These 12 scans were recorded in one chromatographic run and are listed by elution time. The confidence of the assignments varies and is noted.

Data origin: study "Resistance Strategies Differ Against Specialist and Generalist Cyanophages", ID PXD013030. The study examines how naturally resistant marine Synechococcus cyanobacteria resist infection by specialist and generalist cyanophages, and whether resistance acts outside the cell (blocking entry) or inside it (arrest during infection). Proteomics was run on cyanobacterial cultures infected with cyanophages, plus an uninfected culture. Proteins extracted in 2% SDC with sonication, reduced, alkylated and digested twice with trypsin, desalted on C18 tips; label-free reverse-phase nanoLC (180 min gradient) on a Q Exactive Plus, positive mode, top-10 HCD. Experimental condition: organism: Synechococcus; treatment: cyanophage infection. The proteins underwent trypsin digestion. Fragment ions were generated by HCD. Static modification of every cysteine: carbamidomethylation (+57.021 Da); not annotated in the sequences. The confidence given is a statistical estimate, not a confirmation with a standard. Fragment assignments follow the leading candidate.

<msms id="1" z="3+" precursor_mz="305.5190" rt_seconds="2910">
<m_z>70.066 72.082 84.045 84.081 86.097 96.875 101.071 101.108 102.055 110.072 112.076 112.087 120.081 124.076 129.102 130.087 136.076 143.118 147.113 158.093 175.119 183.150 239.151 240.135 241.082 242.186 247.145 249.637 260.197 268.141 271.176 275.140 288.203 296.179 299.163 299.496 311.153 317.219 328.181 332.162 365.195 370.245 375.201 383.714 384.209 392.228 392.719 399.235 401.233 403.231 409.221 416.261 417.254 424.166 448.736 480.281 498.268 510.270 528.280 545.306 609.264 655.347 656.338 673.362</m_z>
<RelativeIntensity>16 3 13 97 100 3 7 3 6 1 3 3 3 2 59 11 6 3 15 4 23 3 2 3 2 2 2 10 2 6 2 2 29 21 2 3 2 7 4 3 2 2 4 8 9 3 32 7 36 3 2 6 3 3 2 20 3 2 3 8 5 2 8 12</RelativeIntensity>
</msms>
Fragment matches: immonium E-H2O at 84.045, immonium K-NH3 at 84.081, immonium L/I at 86.097, immonium Q at 101.071, immonium K at 101.108, immonium E at 102.055, immonium R-NH3 at 112.087, y1-NH3 at 158.093, y1 at 175.119, b2 at 242.186, y2-NH3 at 271.176, y2 at 288.203, y5-H2O++ at 328.181, b3 at 370.245, y6-H2O++ at 392.228, y6-NH3++ at 392.719, y3-NH3 at 399.235, y6++ at 401.233, y3 at 416.261, y4-NH3 at 528.280, y4 at 545.306, y5-H2O at 655.347, y5-NH3 at 656.338, y5 at 673.362
Candidate peptides:
  LKQEQLR - 99%

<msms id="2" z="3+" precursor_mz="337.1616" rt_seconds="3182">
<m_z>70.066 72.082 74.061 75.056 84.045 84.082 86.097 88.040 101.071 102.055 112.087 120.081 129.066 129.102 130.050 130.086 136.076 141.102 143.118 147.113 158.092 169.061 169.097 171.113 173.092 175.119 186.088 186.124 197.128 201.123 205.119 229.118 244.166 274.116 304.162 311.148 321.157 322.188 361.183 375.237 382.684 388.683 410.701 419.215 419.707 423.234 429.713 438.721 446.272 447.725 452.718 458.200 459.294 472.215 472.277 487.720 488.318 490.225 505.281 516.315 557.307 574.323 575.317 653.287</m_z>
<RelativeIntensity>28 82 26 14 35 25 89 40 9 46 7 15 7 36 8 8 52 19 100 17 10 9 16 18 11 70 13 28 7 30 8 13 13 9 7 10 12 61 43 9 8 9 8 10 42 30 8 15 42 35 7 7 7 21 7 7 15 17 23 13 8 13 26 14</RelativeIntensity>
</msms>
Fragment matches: immonium T at 74.061, immonium E-H2O at 84.045, a1 at 88.040, immonium E at 102.055, immonium R-NH3 at 112.087, immonium F at 120.081, y1-NH3 at 158.092, y1 at 175.119, b3-H2O at 311.148, y2 at 322.188, y6-NH3++ at 410.701, y6++ at 419.215, y3 at 423.234, y7-H2O++ at 438.721, y7++ at 447.725, b4 at 458.200, int(GREE) at 472.215
Candidate peptides:
  DGREETFR - 99%

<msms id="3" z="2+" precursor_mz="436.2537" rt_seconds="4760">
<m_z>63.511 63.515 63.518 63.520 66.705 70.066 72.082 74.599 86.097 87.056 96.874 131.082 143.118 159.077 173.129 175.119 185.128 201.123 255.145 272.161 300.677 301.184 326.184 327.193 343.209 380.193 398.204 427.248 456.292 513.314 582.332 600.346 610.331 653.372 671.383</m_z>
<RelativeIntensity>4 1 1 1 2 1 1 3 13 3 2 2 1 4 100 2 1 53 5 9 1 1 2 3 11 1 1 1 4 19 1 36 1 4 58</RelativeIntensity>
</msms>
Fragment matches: immonium P at 70.066, immonium L/I at 86.097, int(AS-CO) at 131.082, int(AS) at 159.077, a2 at 173.129, y1 at 175.119, int(LA) at 185.128, b2 at 201.123, y2-NH3 at 255.145, b3 at 272.161, y6++ at 300.677, y3-NH3 at 326.184, y7-H2O++ at 327.193, y3 at 343.209, b5-H2O at 398.204, parent-H2O++ at 427.248, y4 at 456.292, y5 at 513.314, y7-H2O at 653.372, y7 at 671.383
Candidate peptides:
  SLASGIAPR - 99%

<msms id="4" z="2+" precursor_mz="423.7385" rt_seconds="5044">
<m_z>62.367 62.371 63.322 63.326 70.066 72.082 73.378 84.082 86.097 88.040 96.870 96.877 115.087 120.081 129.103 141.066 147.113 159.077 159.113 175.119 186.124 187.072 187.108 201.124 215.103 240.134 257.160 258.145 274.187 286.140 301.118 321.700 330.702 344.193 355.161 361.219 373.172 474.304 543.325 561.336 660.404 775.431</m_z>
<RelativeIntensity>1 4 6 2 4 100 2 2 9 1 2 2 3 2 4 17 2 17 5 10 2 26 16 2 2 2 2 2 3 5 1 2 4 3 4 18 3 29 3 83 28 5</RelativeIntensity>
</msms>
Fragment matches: immonium V at 72.082, immonium L/I at 86.097, immonium D at 88.040, a2 at 159.077, int(VS-CO) at 159.113, y1 at 175.119, b2 at 187.072, int(VS) at 187.108, int(SL) at 201.124, int(DV) at 215.103, y2-NH3 at 257.160, a3 at 258.145, y2 at 274.187, b3 at 286.140, y6-H2O++ at 321.700, y6++ at 330.702, y3-NH3 at 344.193, b4-H2O at 355.161, y3 at 361.219, b4 at 373.172, y4 at 474.304, y5-H2O at 543.325, y5 at 561.336, y6 at 660.404, y7 at 775.431
Candidate peptides:
  ADVSLSVR - 99%

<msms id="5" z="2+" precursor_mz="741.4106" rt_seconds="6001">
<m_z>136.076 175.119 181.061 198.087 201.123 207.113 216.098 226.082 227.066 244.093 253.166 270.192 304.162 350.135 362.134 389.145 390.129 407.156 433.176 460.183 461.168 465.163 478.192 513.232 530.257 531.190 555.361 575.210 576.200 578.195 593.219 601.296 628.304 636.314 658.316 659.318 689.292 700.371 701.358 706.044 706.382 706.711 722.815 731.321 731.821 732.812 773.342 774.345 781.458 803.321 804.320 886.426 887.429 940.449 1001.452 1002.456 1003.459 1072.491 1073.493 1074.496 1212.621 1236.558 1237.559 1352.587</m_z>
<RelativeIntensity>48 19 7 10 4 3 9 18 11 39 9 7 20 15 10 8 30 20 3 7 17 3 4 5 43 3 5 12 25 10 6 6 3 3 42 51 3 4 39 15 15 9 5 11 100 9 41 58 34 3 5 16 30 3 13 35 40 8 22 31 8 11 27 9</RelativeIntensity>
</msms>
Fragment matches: y1 at 175.119, b2-NH3 at 253.166, b2 at 270.192, y7 at 701.358, b7 at 781.458, y12 at 1212.621
Candidate peptides:
  LRPSVLDPAGEATR - 60%
Likely also present: QDYADIDGAPEER/2 at m/z 739.82, with b2 at 244.093, y2 at 304.162, b3 at 407.156, b4 at 478.192, y4 at 530.257, b5 at 593.219, y5 at 601.296, y6 at 658.316, y7 at 773.342, y8 at 886.426, y9 at 1001.452, y10 at 1072.491

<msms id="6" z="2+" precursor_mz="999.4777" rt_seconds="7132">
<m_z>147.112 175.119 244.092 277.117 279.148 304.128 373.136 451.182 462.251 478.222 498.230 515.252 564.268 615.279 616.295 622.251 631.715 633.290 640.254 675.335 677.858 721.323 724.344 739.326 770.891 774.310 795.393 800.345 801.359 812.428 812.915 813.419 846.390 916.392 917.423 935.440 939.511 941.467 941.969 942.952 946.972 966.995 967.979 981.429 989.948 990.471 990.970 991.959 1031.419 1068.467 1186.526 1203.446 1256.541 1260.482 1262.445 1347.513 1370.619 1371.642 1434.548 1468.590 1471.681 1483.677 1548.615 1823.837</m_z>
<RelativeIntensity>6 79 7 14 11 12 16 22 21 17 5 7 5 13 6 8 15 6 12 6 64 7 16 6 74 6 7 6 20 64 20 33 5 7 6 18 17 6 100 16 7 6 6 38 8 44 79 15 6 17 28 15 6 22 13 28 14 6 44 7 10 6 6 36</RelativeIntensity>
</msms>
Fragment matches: y1 at 175.119, int(QD) at 244.092, y4-NH3 at 498.230, y4 at 515.252, b12-H2O++ at 633.290, y12++ at 677.858, y14++ at 770.891, y7-NH3 at 795.393, b7 at 800.345, y7 at 812.428, b16-NH3++ at 846.390, y8 at 941.467, y17++ at 941.969, parent-H2O++ at 990.471, parent-NH3++ at 990.970, b11 at 1186.526, b14 at 1483.677, b17 at 1823.837
Candidate peptides:
  DNLDADRGSLEPLSPQDR - 90%

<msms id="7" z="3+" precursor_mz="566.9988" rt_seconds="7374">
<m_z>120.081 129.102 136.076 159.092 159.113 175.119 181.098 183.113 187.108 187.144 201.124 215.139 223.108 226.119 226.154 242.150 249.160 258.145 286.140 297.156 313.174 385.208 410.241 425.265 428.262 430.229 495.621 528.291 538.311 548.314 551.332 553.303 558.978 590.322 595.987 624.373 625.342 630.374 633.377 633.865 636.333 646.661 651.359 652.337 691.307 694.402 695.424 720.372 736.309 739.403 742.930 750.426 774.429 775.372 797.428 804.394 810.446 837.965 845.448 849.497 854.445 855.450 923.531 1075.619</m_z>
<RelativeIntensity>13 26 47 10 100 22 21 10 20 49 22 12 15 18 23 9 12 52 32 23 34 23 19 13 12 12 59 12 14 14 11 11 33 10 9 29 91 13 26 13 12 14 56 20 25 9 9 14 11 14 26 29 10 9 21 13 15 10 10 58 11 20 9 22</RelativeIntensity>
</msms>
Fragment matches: y1-H2O at 129.102, a2 at 187.144, b2 at 215.139, y2-H2O at 226.154, y8++ at 425.265, y14+++ at 495.621, b10++ at 538.311, b6 at 624.373, y12++ at 630.374, y13++ at 694.402, y14++ at 742.930, b10 at 1075.619
Candidate peptides:
  TLPQALPEPKPPVSPK - 90%
Likely also present: TCSTQLLVTAPGAPQR/3 at m/z 567.30, with y1 at 175.119, y5 at 528.291, y6 at 625.342, b6 at 691.307, y8 at 797.428, b7 at 804.394

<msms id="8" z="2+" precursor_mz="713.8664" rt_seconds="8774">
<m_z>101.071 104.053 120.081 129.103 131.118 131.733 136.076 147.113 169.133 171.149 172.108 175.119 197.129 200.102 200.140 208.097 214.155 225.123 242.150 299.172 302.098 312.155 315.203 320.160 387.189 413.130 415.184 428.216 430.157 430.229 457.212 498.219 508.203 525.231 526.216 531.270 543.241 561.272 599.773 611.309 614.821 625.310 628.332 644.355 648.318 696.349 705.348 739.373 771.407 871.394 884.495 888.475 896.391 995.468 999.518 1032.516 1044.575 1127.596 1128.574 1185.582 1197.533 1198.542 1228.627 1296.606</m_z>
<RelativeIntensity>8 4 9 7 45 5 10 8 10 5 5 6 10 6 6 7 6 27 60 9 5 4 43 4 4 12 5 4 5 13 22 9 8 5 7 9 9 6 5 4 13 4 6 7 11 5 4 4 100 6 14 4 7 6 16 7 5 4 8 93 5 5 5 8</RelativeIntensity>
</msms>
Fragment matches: immonium Q at 101.071, immonium M at 104.053, y1-H2O at 129.103, y1 at 147.113, y2-H2O at 200.140, a2 at 214.155, b2-NH3 at 225.123, b2 at 242.150, b3 at 299.172, int(GED) at 302.098, y3 at 315.203, int(GEDI) at 415.184, b4 at 428.216, int(QGED) at 430.157, y4 at 430.229, int(PLMD) at 457.212, b5-H2O at 525.231, b5-NH3 at 526.216, b5 at 543.241, y5 at 561.272, y12-H2O++ at 648.318, parent-NH3++ at 705.348, y7 at 771.407, y8 at 884.495, y9 at 999.518, y11 at 1185.582, y12-NH3 at 1296.606
Candidate peptides:
  LQGEDIPLMDPAK - 99%

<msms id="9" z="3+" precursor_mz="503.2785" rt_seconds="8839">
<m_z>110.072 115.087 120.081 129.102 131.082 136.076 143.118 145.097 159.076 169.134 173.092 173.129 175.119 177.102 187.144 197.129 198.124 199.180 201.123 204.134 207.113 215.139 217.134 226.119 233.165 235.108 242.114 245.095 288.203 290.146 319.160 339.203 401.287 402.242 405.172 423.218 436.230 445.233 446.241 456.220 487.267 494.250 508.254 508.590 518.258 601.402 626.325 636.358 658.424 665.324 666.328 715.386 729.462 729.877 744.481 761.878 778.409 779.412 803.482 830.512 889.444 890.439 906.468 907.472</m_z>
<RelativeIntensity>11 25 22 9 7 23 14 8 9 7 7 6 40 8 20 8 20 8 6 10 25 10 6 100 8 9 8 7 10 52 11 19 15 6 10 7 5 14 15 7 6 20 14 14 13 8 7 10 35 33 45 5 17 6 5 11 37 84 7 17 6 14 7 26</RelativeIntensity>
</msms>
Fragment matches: immonium Y at 136.076, y1 at 175.119, a2 at 207.113, b2 at 235.108, y2 at 288.203, y3 at 401.287, y5 at 601.402, y6 at 658.424, y7 at 729.462, y8 at 830.512
Candidate peptides:
  AYGGETVTAGSILIR - 99%

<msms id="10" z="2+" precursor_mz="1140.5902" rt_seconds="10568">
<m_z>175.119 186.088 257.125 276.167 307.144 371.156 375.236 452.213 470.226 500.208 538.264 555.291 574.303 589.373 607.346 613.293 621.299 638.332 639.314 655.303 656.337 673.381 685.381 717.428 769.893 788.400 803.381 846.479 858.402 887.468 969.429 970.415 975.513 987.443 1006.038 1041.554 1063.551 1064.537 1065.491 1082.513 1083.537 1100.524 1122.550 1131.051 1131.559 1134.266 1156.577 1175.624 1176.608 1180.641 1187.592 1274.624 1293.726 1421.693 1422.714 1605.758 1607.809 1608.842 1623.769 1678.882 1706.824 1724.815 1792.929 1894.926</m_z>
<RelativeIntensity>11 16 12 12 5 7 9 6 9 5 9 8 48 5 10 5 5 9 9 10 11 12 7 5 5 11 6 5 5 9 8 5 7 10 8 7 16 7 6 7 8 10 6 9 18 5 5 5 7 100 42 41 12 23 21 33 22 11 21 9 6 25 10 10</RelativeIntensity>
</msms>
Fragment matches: int(NA) at 186.088, int(AGQ) at 257.125, y2 at 307.144, b4-H2O at 371.156, b5-H2O at 470.226, y5 at 574.303, int(PPVVDV) at 607.346, b7-H2O at 655.303, y7 at 788.400, b9 at 858.402, y8 at 887.468, b10-H2O at 969.429, b10-NH3 at 970.415, b10 at 987.443, b11-H2O at 1082.513, b11 at 1100.524, y11 at 1180.641, y12 at 1293.726, y16 at 1678.882, y17 at 1792.929
Candidate peptides:
  ESATVNAGQELPPVVDVPGLCK - 90%

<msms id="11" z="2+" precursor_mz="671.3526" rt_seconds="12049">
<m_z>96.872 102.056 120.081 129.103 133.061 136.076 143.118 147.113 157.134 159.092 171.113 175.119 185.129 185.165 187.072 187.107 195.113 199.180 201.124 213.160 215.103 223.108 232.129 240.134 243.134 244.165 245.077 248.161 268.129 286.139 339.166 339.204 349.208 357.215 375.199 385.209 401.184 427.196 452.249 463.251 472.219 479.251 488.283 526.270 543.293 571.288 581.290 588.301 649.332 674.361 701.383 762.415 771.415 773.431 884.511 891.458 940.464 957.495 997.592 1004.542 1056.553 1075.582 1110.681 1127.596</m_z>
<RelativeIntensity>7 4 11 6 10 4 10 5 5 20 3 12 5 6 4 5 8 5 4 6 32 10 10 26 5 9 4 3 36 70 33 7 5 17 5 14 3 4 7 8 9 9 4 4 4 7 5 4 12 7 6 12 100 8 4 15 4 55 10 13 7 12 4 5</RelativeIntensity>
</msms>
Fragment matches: immonium E at 102.056, int(AV-CO) at 143.118, int(LA-CO) at 157.134, immonium W at 159.092, int(AV) at 171.113, y1 at 175.119, int(LA) at 185.129, int(DA) at 187.072, a2 at 187.107, b2 at 215.103, b3-H2O at 268.129, b3 at 286.139, a4 at 357.215, y3 at 375.199, b4 at 385.209, int(DAVW) at 472.219, y7++ at 479.251, y4 at 488.283, a5 at 543.293, b5 at 571.288, y5 at 674.361, y6 at 771.415, y7-NH3 at 940.464, y7 at 957.495, y8 at 1056.553, y9 at 1127.596
Candidate peptides:
  VDAVWPWLAER - 99%

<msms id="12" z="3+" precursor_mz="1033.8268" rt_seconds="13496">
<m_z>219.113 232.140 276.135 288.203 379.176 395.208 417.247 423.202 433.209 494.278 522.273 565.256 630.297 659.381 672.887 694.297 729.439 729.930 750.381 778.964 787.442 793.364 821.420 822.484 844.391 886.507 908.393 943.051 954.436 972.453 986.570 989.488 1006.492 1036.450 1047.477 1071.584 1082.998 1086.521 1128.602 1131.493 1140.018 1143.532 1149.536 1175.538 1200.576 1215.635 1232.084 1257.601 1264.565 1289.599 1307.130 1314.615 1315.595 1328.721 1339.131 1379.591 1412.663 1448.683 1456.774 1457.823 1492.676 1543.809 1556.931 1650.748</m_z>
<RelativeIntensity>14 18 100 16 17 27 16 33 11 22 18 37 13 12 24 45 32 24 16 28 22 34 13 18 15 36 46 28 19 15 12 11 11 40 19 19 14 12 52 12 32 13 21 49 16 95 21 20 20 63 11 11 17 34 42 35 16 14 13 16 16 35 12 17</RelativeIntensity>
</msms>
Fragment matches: int(FA) at 219.113, y2 at 232.140, b3 at 276.135, y3 at 379.176, a4 at 395.208, b4 at 423.202, int(AFVD) at 433.209, a5 at 494.278, b5 at 522.273, y4 at 565.256, y5-CH4SO at 630.297, y5 at 694.297, b7 at 750.381, y6 at 793.364, b8 at 821.420, y7-CH4SO at 844.391, y7 at 908.393, y16++ at 954.436, y8-CH4SO at 972.453, b10 at 1006.492, y8 at 1036.450, y18++ at 1047.477, y19++ at 1082.998, y20-NH3++ at 1131.493, y20++ at 1140.018, y21-CH4SO++ at 1143.532, y9 at 1149.536, y21++ at 1175.538, y22++ at 1232.084, y10 at 1264.565, y23++ at 1289.599, y24-CH4SO++ at 1307.130, y11-CH4SO at 1315.595, y24++ at 1339.131, y11 at 1379.591, y25++ at 1412.663, y12 at 1492.676, y14 at 1650.748
Candidate peptides:
  GFAFVDLANAADEKSAIDDLQDVEWM[Oxidation]GR - 90%